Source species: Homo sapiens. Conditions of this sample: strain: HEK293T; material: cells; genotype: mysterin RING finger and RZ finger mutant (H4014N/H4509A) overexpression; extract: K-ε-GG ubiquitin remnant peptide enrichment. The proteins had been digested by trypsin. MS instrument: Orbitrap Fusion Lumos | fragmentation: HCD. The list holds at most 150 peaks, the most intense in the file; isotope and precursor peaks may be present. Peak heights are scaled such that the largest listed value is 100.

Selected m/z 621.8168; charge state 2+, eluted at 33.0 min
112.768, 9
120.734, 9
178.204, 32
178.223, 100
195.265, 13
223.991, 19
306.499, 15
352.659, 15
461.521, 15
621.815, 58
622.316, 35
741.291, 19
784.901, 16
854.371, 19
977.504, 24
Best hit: HQC(+57.02)SIDLK(+114.04)K (moderate) / HQC(+57.02)SIDLKK(+114.04) (very low)
Too few site-determining ions to place the modification firmly.
Measured neutral mass: 1241.619 Da
Assignments for the leading candidate: 621.815 p^2+ | 622.316 p^2+ isotope | 977.504 y7 | 854.371 b7 | 741.291 b6